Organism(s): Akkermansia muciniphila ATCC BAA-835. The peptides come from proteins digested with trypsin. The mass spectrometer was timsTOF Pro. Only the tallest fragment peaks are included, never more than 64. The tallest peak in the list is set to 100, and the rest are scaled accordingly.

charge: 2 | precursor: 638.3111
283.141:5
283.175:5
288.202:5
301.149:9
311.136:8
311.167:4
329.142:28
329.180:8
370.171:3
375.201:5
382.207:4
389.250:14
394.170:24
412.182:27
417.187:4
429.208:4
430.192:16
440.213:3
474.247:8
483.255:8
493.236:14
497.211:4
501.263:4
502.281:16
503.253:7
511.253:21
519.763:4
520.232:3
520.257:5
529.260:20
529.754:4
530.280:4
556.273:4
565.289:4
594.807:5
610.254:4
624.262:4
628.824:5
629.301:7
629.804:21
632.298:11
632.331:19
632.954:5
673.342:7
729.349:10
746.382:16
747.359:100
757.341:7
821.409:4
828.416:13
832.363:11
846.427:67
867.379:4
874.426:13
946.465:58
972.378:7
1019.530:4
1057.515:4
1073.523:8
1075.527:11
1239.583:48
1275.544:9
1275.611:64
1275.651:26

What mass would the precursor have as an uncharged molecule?
1274.608 Da, obtained as 2 × (m/z − 1.00728).

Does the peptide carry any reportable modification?
No modifications to list.

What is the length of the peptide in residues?
Peptide length = 12 residues.

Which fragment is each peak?
288.202 [y2 +LR]; 389.250 [y3 +T]; 632.331 [y5 +EN]; 747.359 [y6 +D]; 846.427 [y7 +V]; 474.247 [y8 2+ +T]; 1075.527 [y10 +GA]; 329.142 [b4]; 430.192 [b5 +T]; 529.260 [b6 +V]; 729.349 [y6-H2O]; 828.416 [y7-H2O]; 1057.515 [y10-H2O]; 529.754 [y10-NH3 2+]; 311.136 [b4-H2O]; 412.182 [b5-H2O]; 511.253 [b6-H2O]; 301.149 [a4]; 501.263 [a6]; 629.301 [precursor-H2O 2+]; 629.804 [precursor-NH3 2+]; 1275.611 [precursor]; 329.180 [int. NTL]

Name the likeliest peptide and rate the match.
EAGATVDENTLR
Estimated confidence: almost certain
Other candidates: none in contention